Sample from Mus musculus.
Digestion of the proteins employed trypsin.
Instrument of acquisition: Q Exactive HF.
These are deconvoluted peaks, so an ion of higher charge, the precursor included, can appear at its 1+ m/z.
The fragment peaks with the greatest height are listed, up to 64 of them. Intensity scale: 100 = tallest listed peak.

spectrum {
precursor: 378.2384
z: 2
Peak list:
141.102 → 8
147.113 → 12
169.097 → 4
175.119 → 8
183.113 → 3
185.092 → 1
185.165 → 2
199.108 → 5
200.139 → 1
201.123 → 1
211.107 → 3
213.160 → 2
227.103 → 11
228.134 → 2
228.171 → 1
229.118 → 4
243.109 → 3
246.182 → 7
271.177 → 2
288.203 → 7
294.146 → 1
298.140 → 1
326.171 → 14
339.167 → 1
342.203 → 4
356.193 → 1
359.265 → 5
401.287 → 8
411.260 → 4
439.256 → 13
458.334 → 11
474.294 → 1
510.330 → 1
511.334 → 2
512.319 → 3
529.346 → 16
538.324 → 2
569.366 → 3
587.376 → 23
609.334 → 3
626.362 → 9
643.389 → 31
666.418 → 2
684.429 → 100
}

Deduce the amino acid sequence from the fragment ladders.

At charge 2+, a precursor m/z of 378.2384 gives a neutral mass of 754.462 Da.

The y ladder begins at 19.018 (water plus a proton) and is read from the C-terminus:
y1 147.113: +128.095 = K
y2 246.182: +99.069 = V
y3 359.265: +113.083 = L/I
y4 458.334: +99.069 = V
y5 587.376: +129.042 = E
y6 684.429: +97.053 = P
The whole peptide (MH+) lies 71.04 above the last y ion, matching A

Start at 1.007 (a proton) and follow the b series from the N-terminus:
b2 169.097: +168.090 = tentatively A + P, order unknown
b3 298.140: +129.043 = E

The peptide matched here is APEVLVK; its mass is calculated as 754.459 Da. Caveat: nothing in these steps tells L from I.

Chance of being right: 0.99
Peak identities: 141.102 is a2, 147.113 is y1, 169.097 is b2, 185.165 is internal VL-CO, 199.108 is internal PE-CO, 201.123 is internal EV-CO, 211.107 is internal EV-H2O, 213.160 is internal VL, 227.103 is internal PE, 228.171 is y2-H2O, 229.118 is internal EV, 246.182 is y2, 298.140 is b3, 326.171 is internal PEV, 342.203 is internal EVL, 359.265 is y3, 439.256 is internal PEVL, 458.334 is y4, 538.324 is internal PEVLV, 569.366 is y5-H2O, 587.376 is y5, 666.418 is y6-H2O, 684.429 is y6